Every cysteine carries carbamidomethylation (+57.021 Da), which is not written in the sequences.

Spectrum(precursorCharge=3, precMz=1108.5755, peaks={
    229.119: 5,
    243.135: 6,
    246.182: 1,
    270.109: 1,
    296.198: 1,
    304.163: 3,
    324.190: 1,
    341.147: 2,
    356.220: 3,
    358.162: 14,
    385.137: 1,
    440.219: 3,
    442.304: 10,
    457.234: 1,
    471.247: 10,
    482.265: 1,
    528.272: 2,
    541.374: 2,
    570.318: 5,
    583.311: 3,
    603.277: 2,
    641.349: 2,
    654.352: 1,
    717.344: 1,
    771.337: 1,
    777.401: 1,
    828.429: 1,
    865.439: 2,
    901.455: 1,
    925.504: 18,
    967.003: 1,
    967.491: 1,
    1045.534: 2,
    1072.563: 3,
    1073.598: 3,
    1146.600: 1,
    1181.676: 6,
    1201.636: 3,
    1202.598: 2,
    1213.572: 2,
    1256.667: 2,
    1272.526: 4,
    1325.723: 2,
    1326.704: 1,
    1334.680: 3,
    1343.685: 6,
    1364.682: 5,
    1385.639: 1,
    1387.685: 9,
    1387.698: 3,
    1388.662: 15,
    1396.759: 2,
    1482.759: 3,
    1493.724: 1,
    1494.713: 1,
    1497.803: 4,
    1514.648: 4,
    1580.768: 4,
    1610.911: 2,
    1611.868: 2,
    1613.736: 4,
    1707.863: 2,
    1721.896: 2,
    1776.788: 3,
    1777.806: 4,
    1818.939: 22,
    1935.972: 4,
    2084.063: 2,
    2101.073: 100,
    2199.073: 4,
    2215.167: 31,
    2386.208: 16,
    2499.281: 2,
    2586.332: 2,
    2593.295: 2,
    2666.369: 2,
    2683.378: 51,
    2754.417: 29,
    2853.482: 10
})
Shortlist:
  DLELVAPSIGIDPANPPAAPEAPSRPTTLEER - 0.98
PTMs: none; Calculated monoisotopic mass: 3322.7045 Da; Bonds covered: 16 of 31; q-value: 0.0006; From protein: Uncharacterized protein (SRIMR7_20945, A0ABY3Z531); Stretches of unproven order: D1-L2, G10-D12, P13-A14, P17-A18, P20-E21, A22-E30, E31-R32
Annotation: 2101.07 = y20; 2683.38 = y26; 2754.42 = y27; 1818.94 = y17; 2386.21 = y23; 358.16 = b3; 471.25 = b4; 2853.48 = y28; 243.14 = internal-LE; 229.12 = b2; 570.32 = b5; 2199.07 = y21-17; 583.31 = internal-PSIGID; 356.22 = internal-LEL; 1482.76 = y13; 304.16 = y2; 2666.37 = y26-17; 641.35 = b6; 2586.33 = y25; 1721.90 = y16; 1256.67 = y11; 2084.06 = y20-17; 2499.28 = y24; 967.00 = y18(2+); 901.46 = y17-17(2+); 777.40 = y14(2+)

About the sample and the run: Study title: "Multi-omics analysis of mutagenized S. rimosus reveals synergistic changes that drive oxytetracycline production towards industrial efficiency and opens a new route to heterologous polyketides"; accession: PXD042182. The sample originates from Streptomyces rimosus subsp. rimosus. Sample conditions: material: cells. The proteins were cleaved with trypsin. Run on Q Exactive HF. Fragments with a clear isotope pattern were recalculated as singly charged ions.